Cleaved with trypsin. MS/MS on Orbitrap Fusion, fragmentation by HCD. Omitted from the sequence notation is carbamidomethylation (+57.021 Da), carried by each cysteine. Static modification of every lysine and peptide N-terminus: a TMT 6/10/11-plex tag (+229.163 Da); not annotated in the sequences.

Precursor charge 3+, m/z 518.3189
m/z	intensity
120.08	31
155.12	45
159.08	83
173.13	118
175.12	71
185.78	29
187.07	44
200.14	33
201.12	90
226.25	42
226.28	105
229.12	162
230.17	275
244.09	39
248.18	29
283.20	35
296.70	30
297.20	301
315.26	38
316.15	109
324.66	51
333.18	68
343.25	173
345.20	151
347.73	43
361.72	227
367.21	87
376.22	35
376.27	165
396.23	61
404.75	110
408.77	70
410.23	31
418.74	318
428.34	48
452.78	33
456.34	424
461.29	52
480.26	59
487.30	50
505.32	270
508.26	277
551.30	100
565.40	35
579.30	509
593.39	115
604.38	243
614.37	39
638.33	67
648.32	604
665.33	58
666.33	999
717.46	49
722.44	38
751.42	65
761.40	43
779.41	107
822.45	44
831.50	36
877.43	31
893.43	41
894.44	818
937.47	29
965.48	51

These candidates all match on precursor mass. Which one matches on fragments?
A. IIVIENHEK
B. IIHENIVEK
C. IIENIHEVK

Option B, IIHENIVEK.

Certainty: 0.99
Marked peaks:
230.17,whole tag
297.20,b3++
315.26,a1
343.25,b1
361.72,b4++
376.27,y1
410.23,b5-NH3++
418.74,b5++
428.34,a2
456.34,b2
487.30,y2-H2O
505.32,y2
565.40,a3
593.39,b3
604.38,y3
717.46,y4
722.44,b4
831.50,y5